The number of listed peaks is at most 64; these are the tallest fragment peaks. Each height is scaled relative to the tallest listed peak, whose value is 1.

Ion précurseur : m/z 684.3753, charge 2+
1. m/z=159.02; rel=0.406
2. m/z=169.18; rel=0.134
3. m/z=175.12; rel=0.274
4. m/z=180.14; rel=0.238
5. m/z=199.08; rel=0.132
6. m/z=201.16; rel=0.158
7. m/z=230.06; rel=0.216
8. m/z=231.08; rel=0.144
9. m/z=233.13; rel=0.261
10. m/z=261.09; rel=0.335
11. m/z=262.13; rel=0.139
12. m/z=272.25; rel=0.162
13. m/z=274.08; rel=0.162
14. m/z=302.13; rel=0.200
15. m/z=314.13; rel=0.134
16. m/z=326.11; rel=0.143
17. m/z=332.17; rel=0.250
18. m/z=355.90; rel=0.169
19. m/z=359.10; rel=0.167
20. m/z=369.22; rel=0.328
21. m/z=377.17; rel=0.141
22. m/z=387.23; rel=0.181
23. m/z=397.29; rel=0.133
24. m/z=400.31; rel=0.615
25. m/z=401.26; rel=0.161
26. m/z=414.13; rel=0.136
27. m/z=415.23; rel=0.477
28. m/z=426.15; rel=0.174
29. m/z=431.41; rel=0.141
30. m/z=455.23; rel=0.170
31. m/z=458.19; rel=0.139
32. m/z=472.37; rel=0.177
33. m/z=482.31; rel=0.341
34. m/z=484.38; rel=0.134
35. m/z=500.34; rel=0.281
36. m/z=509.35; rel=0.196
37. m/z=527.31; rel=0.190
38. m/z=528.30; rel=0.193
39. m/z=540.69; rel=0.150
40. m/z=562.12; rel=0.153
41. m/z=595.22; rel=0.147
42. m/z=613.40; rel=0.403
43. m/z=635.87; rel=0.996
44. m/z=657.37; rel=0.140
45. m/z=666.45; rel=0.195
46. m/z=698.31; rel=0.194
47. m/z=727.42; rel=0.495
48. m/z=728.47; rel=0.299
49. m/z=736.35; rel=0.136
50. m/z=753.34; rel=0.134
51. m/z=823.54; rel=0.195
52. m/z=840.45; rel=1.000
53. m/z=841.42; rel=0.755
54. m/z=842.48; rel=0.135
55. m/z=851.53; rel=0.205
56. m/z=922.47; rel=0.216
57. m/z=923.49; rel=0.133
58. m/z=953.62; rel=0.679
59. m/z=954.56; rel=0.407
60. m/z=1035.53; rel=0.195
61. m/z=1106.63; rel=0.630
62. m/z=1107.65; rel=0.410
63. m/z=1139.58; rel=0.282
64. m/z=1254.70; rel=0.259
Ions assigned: {"y8": 840.45, "y9": 953.62, "y4": 400.31, "y7": 727.42, "b3": 415.23, "y9 isotope": 954.56, "W immonium": 159.02, "y6": 613.40, "y5-NH3": 482.31, "y7 isotope": 728.47, "y10": 1139.58, "a4": 500.34, "y1": 175.12, "y11": 1254.70, "b7-H2O": 851.53, "b4": 528.30, "a3": 387.23, "y4 isotope": 401.26, "a2": 201.16, "b3-H2O": 397.29}
Assignment: IN[Deamidated]WILNNVPGAR
Chance of being right: 98%
PTMs: deamidation on N2
Molecular formula: C62H98N18O17
Calculated mass: 1366.7357 Da
Precursor error: +0.2 ppm
Share of listed intensity explained: 42%
Backbone bonds with an ion: 8 of 11
Precursor neutral mass: 1366.736 Da

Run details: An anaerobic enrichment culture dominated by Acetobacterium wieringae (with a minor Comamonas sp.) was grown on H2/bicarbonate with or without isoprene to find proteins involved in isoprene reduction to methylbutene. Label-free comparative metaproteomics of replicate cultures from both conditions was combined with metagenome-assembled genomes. Recorded for this sample: organism: enrichment culture (Acetobacterium wieringae and Comamonas sp.); material: cells; medium: H2/bicarbonate minimal medium; treatment: isoprene; time: 10 days. The proteins underwent trypsin digestion. Mass spectrometer: Orbitrap Fusion Lumos. Fragmentation method: HCD. Fragment tolerance: 0.5 m/z.